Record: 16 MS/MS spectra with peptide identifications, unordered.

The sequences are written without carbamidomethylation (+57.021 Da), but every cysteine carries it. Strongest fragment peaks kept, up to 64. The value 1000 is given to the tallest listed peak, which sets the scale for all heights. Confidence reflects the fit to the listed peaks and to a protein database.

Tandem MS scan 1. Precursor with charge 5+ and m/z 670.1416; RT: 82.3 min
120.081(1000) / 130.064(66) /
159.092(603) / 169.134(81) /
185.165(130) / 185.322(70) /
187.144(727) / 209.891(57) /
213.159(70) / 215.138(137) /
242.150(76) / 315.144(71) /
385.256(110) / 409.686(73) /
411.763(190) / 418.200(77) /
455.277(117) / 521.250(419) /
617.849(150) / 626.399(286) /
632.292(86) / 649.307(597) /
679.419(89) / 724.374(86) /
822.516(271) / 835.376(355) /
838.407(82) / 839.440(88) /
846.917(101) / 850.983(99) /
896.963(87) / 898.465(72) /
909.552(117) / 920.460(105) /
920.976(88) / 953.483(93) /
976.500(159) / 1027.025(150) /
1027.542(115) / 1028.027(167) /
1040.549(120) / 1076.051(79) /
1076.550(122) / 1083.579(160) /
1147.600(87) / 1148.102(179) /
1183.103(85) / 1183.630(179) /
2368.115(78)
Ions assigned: 120.08 F immonium, 187.14 a2, 159.09 W immonium, 649.31 y5, 521.25 y4, 835.38 y6, 1148.10 b20 2+ isotope, 1083.58 b19 2+, 976.50 b25 3+, 1027.03 b18 2+, 215.14 b2, 185.17 int(LV-CO), 953.48 b17 2+, 896.96 b16 2+, 1147.60 b20 2+, 632.29 y5-NH3, 1183.10 b21 2+, 418.20 y6 2+, 242.15 int(QL), 409.69 y6-NH3 2+, 315.14 int(WQ), 213.16 int(LV)
Assignment: TISQLVHAFQTTEAQHLFLQAFWQTMNR
Assignment confidence: highly likely, 90%

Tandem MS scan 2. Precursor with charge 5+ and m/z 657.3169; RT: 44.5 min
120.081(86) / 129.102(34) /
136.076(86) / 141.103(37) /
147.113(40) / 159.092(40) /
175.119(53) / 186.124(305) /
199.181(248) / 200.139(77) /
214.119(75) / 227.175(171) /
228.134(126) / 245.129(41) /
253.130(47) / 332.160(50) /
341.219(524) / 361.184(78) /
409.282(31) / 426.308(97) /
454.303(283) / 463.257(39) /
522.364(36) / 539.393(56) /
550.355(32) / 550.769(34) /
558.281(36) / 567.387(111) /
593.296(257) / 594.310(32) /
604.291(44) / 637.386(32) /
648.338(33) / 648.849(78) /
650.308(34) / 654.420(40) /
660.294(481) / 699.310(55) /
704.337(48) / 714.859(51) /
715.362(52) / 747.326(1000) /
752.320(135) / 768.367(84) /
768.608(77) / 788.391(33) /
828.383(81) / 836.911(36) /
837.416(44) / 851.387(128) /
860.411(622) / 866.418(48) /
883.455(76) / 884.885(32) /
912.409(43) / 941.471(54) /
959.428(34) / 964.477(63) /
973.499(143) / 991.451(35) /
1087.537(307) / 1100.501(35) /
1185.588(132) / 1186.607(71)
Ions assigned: 186.12 a2, 593.30 y11 2+, 1185.59 y11, 120.08 F immonium, 828.38 y8, 214.12 b2, 941.47 y9, 715.36 y14 2+ isotope, 714.86 y14 2+, 704.34 y20 3+, 604.29 y6, 837.42 y16 2+ isotope, 147.11 y1, 836.91 y16 2+, 558.28 y16 3+, 129.10 y1-H2O, 788.39 y15 2+
Assignment: NVDSLSAPHNHPPEDPFGSVPFISHSGSPEK
Assignment confidence: highly likely, 90%

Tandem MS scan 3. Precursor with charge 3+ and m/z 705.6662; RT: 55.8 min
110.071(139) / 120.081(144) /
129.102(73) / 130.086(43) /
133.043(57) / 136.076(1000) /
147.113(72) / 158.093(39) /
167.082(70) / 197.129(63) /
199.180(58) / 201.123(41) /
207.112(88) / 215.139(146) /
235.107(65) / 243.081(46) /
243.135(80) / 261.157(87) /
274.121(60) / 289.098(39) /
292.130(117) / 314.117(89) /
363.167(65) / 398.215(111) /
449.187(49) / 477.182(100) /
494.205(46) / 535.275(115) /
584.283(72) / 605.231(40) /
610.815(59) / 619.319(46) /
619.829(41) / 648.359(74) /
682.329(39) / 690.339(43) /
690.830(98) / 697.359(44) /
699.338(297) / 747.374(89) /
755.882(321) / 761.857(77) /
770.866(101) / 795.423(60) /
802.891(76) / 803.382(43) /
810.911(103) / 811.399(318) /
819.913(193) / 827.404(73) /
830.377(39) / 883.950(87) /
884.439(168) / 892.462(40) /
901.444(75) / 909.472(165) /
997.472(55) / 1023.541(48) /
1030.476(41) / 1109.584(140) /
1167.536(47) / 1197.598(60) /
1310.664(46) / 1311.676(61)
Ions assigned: 136.08 Y immonium, 755.88 y12 2+, 811.40 y13-NH3 2+, 699.34 y11 2+, 819.91 y13 2+, 909.47 y7, 120.08 F immonium, 1109.58 y9, 110.07 H immonium, 292.13 int(YQ), 535.28 y4, 398.22 y3, 810.91 y13-H2O 2+, 477.18 b4, 690.83 y11-NH3 2+, 314.12 b3, 747.37 y12-NH3 2+, 207.11 int(AY-CO), 261.16 y2, 901.44 y14 2+, 648.36 y5, 129.10 y1-H2O, 147.11 y1, 235.11 int(AY), 363.17 int(AYQ), 274.12 int(IC), 795.42 y6, 610.82 y10-NH3 2+, 133.04 C(cam) immonium, 449.19 a4, 243.08 b2, 494.21 int(MAYQ), 619.32 y10 2+, 690.34 y11-H2O 2+, 130.09 y1-NH3, 201.12 int(SI), 605.23 b5, 289.10 int(CQ)
Assignment: [-17.0265]-QMAYQICQSINFLHHNK
Assignment confidence: almost certain, 99%

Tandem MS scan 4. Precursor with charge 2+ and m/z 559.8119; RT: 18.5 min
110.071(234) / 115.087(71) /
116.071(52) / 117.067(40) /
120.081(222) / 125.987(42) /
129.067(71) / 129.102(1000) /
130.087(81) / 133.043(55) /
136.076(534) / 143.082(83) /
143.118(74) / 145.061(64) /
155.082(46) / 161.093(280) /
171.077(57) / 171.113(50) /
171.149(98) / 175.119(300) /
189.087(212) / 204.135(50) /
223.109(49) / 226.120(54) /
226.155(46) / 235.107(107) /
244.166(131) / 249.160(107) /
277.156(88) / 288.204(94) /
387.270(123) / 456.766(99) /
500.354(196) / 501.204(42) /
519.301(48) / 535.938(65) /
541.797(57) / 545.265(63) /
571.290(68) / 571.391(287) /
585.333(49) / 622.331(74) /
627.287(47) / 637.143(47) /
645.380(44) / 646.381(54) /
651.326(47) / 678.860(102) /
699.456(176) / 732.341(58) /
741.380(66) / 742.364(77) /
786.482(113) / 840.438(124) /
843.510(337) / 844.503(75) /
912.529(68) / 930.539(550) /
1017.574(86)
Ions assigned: 930.54 y9, 843.51 y8, 175.12 y1, 571.39 y5, 161.09 a2, 189.09 b2, 500.35 y4, 699.46 y6, 387.27 y3, 786.48 y7, 456.77 y9-H2O 2+, 288.20 y2, 1017.57 y10, 912.53 y9-H2O, 732.34 b8, 171.08 b2-H2O
Assignment: TSSGSQALVLR
Assignment confidence: almost certain, 99%

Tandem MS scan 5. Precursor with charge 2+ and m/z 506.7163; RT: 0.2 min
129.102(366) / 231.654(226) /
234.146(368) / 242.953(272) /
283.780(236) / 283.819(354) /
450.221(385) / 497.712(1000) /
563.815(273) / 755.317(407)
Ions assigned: 497.71 parent-H2O 2+, 755.32 y7, 450.22 y4, 234.15 y2, 129.10 y1-H2O
Assignment: QESSMSESK
Assignment confidence: highly likely, 90%

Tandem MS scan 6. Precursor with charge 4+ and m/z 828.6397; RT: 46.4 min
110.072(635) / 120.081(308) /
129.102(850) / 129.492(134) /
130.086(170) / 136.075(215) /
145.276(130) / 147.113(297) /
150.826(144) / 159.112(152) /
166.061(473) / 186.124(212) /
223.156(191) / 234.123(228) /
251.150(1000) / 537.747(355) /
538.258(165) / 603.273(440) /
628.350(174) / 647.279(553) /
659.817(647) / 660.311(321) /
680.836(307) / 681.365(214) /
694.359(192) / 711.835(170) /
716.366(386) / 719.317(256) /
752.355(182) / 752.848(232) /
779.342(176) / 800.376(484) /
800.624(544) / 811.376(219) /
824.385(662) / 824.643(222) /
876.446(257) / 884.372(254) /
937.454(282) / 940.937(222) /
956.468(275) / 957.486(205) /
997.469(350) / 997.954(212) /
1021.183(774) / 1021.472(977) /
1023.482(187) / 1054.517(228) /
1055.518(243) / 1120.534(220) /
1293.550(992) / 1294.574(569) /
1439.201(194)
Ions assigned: 251.15 b2, 1293.55 y10, 129.10 y1-H2O, 824.39 parent-NH3 4+, 659.82 b12 2+, 110.07 H immonium, 647.28 y10 2+, 800.62 y28 4+ isotope, 800.38 y28 4+, 603.27 b11 2+, 716.37 b13 2+, 537.75 b10 2+, 997.47 y17 2+, 120.08 F immonium, 147.11 y1, 937.45 b9, 884.37 y15 2+, 940.94 y16 2+, 136.08 Y immonium, 186.12 int(GK), 223.16 a2, 130.09 y1-NH3
Assignment: IHSVDQGAEHMLILSSDGKPFEYDNYSMK
Assignment confidence: highly likely, 90%

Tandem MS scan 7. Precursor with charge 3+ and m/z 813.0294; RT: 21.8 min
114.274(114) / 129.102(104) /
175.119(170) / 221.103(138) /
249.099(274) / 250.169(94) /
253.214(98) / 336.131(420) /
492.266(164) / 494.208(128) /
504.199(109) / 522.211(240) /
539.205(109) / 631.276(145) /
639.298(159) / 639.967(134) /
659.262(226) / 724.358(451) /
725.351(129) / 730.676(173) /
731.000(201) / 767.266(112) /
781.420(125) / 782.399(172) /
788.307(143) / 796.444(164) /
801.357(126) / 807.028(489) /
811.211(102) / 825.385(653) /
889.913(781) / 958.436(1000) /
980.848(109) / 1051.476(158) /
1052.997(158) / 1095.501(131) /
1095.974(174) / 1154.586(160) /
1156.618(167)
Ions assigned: 958.44 y16 2+, 889.91 y15 2+, 825.39 y14 2+, 807.03 parent-H2O 3+, 724.36 y12 2+, 336.13 b3, 249.10 b2, 522.21 b4, 659.26 b5, 175.12 y1, 492.27 y8 2+, 1051.48 y17 2+, 631.28 a5, 788.31 b6, 221.10 a2, 781.42 y6-NH3, 504.20 b4-H2O, 539.21 b9 2+
Assignment: [-17.0265]-QHSWHESDSFTENAPCRPLR
Assignment confidence: highly likely, 90%

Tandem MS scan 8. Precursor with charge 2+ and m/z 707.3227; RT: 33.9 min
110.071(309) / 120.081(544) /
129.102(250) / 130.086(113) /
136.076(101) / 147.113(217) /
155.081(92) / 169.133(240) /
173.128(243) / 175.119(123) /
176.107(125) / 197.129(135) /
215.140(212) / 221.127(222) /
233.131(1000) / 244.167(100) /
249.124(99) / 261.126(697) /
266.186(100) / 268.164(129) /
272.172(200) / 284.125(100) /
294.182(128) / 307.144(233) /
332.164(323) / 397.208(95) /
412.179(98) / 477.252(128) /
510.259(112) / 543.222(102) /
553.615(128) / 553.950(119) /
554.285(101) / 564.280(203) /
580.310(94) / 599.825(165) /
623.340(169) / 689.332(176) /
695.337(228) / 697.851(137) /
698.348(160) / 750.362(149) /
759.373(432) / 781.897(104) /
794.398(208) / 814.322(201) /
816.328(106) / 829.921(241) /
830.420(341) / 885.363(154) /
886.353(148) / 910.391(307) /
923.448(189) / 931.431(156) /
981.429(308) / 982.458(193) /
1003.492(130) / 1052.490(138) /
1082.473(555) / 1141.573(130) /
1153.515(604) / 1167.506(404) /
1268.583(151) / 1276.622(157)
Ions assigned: 233.13 a2, 261.13 b2, 1153.52 y10, 1082.47 y9, 332.16 b3, 981.43 y8, 910.39 y7, 129.10 y1-H2O, 307.14 y2, 147.11 y1, 564.28 y5, 750.36 y6, 197.13 b2-CH4SO, 268.16 b3-CH4SO, 477.25 y4, 130.09 y1-NH3
Assignment: M[+15.9949]LATACWSGLCK
Assignment confidence: almost certain, 99%

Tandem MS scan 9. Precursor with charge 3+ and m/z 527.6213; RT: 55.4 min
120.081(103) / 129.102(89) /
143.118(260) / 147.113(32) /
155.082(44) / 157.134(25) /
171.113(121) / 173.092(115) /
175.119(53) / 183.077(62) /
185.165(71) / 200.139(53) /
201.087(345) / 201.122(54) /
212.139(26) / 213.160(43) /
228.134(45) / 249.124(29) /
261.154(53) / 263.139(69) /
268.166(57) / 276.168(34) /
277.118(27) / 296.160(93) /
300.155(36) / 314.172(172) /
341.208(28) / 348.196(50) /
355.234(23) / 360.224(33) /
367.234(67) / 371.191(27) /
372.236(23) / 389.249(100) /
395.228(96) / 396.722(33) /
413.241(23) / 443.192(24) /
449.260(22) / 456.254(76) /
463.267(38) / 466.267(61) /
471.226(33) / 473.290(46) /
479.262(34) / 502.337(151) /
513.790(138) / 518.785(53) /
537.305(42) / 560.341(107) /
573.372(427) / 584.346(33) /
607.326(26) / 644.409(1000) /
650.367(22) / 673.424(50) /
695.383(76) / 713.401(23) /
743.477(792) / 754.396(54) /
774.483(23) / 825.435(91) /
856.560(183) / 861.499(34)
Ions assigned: 143.12 a2, 171.11 b2, 560.34 y5, 120.08 F immonium, 129.10 y1-H2O, 261.15 y2, 673.42 y6, 300.16 b3, 861.50 y8, 360.22 y3, 147.11 y1
Assignment: GIEFTTASTLSLVNK
Assignment confidence: highly likely, 90%

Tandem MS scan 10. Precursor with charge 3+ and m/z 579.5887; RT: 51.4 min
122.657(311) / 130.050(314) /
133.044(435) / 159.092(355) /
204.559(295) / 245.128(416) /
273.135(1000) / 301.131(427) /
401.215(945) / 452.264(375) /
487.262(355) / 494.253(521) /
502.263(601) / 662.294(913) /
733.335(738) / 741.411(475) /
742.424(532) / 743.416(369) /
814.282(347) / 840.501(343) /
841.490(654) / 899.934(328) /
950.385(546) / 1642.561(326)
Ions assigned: 273.14 a2, 401.22 y3, 662.29 y5, 733.34 y6, 502.26 y4, 950.39 y8, 133.04 C(cam) immonium, 301.13 b2, 245.13 int(PF), 159.09 W immonium
Assignment: NWPFLEGCACTPER
Assignment confidence: highly likely, 90%

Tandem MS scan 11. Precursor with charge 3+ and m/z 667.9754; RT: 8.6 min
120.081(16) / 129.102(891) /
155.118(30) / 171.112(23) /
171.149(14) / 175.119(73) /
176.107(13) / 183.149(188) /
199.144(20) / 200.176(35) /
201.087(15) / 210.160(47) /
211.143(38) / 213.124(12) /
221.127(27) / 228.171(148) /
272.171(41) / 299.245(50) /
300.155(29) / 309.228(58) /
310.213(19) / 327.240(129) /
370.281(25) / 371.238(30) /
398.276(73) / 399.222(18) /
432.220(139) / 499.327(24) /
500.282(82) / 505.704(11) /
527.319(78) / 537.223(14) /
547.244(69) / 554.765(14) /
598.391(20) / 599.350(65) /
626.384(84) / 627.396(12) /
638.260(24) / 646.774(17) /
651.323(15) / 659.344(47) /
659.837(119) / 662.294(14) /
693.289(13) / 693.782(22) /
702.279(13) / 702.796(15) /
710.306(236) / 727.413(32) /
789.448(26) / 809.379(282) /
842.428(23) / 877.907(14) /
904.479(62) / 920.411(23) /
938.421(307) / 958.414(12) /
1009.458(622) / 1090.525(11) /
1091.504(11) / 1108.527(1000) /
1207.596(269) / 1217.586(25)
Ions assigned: 500.28 y4, 175.12 y1, 599.35 y5, 272.17 y2, 727.41 y6, 371.24 y3, 221.13 a2, 638.26 b11 2+, 842.43 y7, 693.78 b12-NH3 2+, 120.08 F immonium, 537.22 b9 2+, 662.29 parent-NH3 3+, 693.29 b12-H2O 2+, 702.28 b12 2+, 958.41 b8
Assignment: FTHAKEEDDSDQVEVPR
Assignment confidence: highly likely, 90%

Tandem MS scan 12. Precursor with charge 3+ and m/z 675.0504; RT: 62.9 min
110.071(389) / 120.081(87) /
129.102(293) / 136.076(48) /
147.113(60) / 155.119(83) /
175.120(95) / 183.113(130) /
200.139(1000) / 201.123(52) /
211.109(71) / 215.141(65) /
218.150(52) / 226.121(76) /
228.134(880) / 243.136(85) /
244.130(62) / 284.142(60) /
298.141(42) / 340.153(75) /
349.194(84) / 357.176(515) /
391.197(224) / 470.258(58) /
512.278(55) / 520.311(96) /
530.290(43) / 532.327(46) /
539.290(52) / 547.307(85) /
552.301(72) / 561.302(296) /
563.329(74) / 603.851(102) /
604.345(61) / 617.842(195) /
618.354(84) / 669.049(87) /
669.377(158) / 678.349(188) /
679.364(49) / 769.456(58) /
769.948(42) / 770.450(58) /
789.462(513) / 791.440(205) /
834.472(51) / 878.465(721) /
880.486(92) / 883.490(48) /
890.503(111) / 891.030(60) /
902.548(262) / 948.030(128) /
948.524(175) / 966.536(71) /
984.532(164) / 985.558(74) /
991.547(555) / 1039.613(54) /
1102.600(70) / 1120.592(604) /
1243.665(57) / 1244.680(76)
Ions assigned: 357.18 int(LEN), 789.46 y7, 110.07 H immonium, 561.30 b10 2+, 902.55 y8, 617.84 b11 2+, 948.52 y17 2+ isotope, 984.53 b9, 669.38 parent-NH3 3+, 948.03 y17 2+, 890.50 y16 2+, 520.31 y9 2+, 175.12 y1, 120.08 F immonium, 669.05 parent-H2O 3+, 226.12 b2-H2O, 552.30 b10-H2O 2+, 966.54 b9-H2O, 244.13 b2, 769.46 y14 2+, 1039.61 y9, 883.49 b8, 532.33 y4
Assignment: KDLENLGLTHLIGSPFLR
Assignment confidence: almost certain, 99%

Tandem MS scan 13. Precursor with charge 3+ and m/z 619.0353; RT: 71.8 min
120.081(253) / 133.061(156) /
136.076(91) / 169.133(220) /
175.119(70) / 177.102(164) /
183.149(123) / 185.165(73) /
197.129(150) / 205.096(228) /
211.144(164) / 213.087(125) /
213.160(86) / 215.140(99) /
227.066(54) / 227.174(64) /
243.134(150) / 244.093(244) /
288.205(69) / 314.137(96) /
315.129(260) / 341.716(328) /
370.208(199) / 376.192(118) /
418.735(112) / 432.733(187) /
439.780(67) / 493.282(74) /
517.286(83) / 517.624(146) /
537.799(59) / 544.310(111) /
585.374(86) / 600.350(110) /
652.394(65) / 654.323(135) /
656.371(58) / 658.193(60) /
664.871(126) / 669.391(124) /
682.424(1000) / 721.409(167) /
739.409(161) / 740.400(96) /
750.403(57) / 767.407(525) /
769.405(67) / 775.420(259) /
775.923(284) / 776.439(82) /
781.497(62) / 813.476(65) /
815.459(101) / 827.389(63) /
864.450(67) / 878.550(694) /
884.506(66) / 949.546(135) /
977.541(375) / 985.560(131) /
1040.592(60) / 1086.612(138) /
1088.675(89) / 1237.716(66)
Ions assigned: 682.42 y6, 878.55 y8, 767.41 b7, 977.54 b9, 341.72 y6 2+, 432.73 b8 2+, 739.41 a7, 949.55 a9, 654.32 b6, 1088.68 y10, 585.37 y5, 175.12 y1, 439.78 y8 2+, 864.45 b8, 781.50 y7, 537.80 b10 2+
Assignment: IGDRDPIPLPVPSLLPR
Assignment confidence: highly likely, 90%

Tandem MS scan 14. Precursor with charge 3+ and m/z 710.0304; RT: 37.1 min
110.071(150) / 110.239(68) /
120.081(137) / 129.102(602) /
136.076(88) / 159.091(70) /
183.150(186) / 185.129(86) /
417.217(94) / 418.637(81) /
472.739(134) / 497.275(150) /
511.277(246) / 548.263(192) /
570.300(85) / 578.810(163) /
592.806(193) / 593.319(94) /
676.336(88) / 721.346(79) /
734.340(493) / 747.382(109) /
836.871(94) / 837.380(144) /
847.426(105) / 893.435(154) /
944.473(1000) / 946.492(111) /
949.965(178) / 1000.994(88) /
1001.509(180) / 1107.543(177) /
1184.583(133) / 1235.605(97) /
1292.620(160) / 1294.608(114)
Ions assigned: 944.47 y7, 734.34 y5, 511.28 b9 2+, 592.81 b10 2+, 548.26 y4, 949.97 y15 2+, 1107.54 y8, 1292.62 y10, 893.44 y14 2+, 110.07 H immonium, 472.74 y7 2+, 1184.58 b10, 847.43 y6, 1235.61 y9, 836.87 y13 2+, 417.22 y3, 136.08 Y immonium, 159.09 W immonium
Assignment: KTLLDQHGQYPIWMNQR
Assignment confidence: almost certain, 99%

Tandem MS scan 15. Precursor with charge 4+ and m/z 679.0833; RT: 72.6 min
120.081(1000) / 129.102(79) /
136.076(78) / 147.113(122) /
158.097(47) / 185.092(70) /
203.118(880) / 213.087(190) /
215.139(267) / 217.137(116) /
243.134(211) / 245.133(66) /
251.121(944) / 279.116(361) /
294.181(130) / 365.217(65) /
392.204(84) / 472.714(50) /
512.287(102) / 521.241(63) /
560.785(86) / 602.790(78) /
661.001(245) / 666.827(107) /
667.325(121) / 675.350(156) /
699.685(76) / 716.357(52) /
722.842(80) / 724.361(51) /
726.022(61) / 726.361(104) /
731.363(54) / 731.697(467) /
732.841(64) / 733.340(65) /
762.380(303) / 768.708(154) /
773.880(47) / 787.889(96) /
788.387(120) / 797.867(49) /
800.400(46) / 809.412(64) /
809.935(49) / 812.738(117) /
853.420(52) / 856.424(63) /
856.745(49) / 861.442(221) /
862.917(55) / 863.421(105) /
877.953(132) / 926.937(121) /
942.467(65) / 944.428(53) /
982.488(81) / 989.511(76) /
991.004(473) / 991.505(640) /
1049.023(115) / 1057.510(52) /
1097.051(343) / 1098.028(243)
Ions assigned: 120.08 F immonium, 251.12 a2, 991.51 y16 2+ isotope, 991.00 y16 2+, 731.70 y18 3+, 279.12 b2, 1097.05 y18 2+, 762.38 y6, 215.14 int(LE-CO), 661.00 y16 3+, 861.44 y7, 243.13 int(LE), 213.09 int(PD), 675.35 y5, 877.95 y14 2+, 294.18 y2, 147.11 y1, 926.94 b15 2+, 217.14 int(ML-CO), 863.42 b14 2+ isotope, 512.29 y4, 392.20 b3, 982.49 y16-NH3 2+, 129.10 y1-H2O, 136.08 Y immonium, 989.51 y8, 185.09 int(PD-CO), 245.13 int(ML), 942.47 y15 2+, 365.22 y3, 733.34 b12 2+ isotope, 732.84 b12 2+, 809.41 y13 2+, 521.24 b4, 862.92 b14 2+, 731.36 y12 2+
Assignment: FMLEPDPEHRPDIFQVSYFAFK
Assignment confidence: almost certain, 99%

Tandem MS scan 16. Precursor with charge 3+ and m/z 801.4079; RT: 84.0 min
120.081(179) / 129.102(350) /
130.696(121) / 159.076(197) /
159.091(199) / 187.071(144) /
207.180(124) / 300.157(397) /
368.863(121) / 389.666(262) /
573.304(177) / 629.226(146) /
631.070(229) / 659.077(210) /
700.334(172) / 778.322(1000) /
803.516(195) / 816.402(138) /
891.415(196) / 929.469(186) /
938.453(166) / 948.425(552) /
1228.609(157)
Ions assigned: 778.32 y6, 948.43 y8, 300.16 b3, 129.10 y1-H2O, 389.67 y6 2+, 159.08 a2, 891.42 y7, 929.47 y16-NH3 2+, 120.08 F immonium, 1228.61 b11, 187.07 b2
Assignment: GEIIDPFVEVEIIGLPVDCCK
Assignment confidence: highly likely, 90%

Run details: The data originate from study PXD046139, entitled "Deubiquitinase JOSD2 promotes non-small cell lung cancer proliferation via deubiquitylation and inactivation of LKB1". The biological source of the sample is Homo sapiens. The study asks how the deubiquitinase JOSD2 promotes non-small cell lung cancer growth, and it identifies LKB1 as a substrate whose kinase activity JOSD2 suppresses. Experimental condition: material: cell lysate affinity pull-down. The proteins underwent trypsin digestion. Mass spectrometer: Q Exactive Plus. Fragmentation method: HCD.